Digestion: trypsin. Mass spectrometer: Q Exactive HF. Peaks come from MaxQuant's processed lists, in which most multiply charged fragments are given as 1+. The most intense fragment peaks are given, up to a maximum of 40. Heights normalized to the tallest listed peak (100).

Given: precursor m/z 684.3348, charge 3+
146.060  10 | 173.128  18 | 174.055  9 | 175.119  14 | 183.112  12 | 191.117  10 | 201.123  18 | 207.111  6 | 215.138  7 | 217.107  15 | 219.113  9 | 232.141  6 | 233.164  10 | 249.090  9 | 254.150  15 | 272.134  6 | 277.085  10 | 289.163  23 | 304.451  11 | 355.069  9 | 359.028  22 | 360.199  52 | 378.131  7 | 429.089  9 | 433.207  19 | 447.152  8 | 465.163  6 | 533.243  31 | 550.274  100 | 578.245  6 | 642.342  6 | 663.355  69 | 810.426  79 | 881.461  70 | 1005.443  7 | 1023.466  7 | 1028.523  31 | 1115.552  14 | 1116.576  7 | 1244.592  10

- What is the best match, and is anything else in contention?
  LSASSLTM(ox)ESFAFLW(kyn)AGGR
Reliability: 0.90
Close rivals: none close

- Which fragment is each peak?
  173.13 → a2
175.12 → y1
183.11 → b2-18
191.12 → int(FA-28)
201.12 → b2
215.14 → int(LT)
219.11 → int(FA)
232.14 → y2
249.09 → int(TM(ox))
254.15 → b3-18
272.13 → y3-17
277.09 → int(M(ox)E)
289.16 → y3
360.20 → y4
378.13 → int(TM(ox)E)
465.16 → int(TM(ox)ES)
533.24 → y5-17
550.27 → y5
642.34 → b7-18
663.36 → y6
810.43 → y7
881.46 → y8
1023.47 → b10
1028.52 → y9
1115.55 → y10

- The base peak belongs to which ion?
  The ion at m/z 550.274 is y5, corresponding to the last 5 residues (WAGGR), charge 1+.

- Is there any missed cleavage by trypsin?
  None were missed.

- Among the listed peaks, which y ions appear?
  y1, y2, y3, y4, y5, y6, y7, y8, y9 and y10.

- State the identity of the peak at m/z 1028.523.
  m/z 1028.523 is due to y9, that is, the last 9 residues (FAFLWAGGR), charge 1+.